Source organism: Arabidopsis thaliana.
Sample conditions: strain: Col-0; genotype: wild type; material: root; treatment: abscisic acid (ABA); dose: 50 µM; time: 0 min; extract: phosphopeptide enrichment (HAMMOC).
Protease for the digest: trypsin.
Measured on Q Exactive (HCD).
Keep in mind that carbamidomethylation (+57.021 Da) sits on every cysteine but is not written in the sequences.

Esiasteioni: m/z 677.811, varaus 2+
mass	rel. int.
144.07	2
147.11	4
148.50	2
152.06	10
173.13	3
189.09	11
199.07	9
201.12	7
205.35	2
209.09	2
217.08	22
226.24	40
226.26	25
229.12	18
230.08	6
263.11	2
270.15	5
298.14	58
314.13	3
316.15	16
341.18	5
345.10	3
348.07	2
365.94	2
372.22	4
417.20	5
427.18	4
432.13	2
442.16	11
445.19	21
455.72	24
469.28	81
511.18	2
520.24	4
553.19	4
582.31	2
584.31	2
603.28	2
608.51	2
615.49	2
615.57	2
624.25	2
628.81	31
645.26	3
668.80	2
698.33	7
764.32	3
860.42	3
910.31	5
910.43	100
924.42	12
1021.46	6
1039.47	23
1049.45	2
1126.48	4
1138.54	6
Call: DTVEPDNDPPQK (confidence 99%)
Formula: C56H87N15O24
Calculated mass: 1353.6048 Da
Backbone bonds with an ion: 7 of 11
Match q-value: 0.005
Order not shown by the fragments: D1-T2, P5-N7, P10-Q11
Fragment ions:
147.11 y1
372.22 y3
469.28 y4
584.31 y5
910.43 y8
455.72 y8(2+)
1039.47 y9
520.24 y9(2+)
1138.54 y10
217.08 b2
316.15 b3
445.19 b4
1021.46 y9-18
199.07 b2-18
298.14 b3-18
427.18 b4-18
189.09 a2
417.20 a4
668.80 parent-18(2+)
173.13 internal TV-28
201.12 internal TV
229.12 internal VE
230.08 internal DN
345.10 internal DND
442.16 internal PDND